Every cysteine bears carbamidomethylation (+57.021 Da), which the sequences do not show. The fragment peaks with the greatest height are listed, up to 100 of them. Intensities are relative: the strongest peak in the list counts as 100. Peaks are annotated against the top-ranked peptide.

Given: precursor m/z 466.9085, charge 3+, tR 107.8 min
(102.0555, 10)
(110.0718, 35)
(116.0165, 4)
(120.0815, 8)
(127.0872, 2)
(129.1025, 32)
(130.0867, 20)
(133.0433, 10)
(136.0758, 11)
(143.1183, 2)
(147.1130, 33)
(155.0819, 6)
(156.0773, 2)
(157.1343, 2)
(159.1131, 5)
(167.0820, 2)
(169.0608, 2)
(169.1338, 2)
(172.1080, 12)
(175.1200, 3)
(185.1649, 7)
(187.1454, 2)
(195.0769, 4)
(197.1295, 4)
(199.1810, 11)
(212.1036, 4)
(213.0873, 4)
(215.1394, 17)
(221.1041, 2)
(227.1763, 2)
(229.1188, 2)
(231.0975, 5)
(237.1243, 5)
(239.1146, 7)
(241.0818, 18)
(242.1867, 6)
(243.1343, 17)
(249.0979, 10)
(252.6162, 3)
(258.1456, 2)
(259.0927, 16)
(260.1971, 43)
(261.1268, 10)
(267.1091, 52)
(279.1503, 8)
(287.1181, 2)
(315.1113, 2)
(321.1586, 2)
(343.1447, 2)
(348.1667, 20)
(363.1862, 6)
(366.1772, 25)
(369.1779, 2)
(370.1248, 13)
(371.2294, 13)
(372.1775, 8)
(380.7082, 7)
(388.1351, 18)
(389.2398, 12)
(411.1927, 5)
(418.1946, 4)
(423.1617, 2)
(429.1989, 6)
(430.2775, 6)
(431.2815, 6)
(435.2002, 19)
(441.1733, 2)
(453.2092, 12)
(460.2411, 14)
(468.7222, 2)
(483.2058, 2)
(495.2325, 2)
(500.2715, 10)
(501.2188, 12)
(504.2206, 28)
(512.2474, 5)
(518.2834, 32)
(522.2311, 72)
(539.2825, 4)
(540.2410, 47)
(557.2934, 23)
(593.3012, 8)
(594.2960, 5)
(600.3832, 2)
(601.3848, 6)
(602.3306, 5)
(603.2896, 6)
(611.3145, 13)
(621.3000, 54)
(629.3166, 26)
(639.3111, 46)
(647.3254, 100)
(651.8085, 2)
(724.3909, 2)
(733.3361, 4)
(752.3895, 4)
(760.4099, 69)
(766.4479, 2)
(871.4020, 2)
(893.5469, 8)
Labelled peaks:
- y1 +K, 147.1130
- y2 +L, 260.1971
- y3 +E, 389.2398
- y4 +E, 518.2834
- y5 +E, 647.3254
- y6 +I, 760.4099
- y6^2+, 380.7082
- b2 +HE, 267.1091
- b3 +V, 366.1772
- b4 +S, 453.2092
- b5 +S, 540.2410
- b6 +V, 639.3111
- b7 +I, 752.3895
- y1-18, 129.1025
- y1-17, 130.0867
- y2-18, 242.1867
- y3-18, 371.2294
- y4-18, 500.2715
- y5-18, 629.3166
- b2-18, 249.0979
- b3-18, 348.1667
- b4-18, 435.2002
- b5-18, 522.2311
- b6-18, 621.3000
- a2, 239.1146
- a5, 512.2474
- a6, 611.3145
- int(IE-28), 215.1394
- int(EV), 229.1188
- int(EE-28), 231.0975
- int(EE-18), 241.0818
- int(IE), 243.1343
- int(EE), 259.0927
- int(EEE-18), 370.1248
- int(IEE), 372.1775
- int(EEE), 388.1351
- int(IEEE), 501.2188
- Imm-E, 102.0555
- Imm-H, 110.0718
Putative peptide: HEVSSVIEEELK (very strong, 99%)
Mods: none
Monoisotopic mass: 1397.7038 Da
Explained intensity: 75%
Order not shown by the fragments: H1-E2

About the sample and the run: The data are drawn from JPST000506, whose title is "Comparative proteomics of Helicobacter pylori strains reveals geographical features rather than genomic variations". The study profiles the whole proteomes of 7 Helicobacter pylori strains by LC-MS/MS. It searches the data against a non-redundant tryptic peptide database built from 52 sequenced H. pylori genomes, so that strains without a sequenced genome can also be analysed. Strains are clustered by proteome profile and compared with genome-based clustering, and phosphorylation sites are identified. Protease used: trypsin.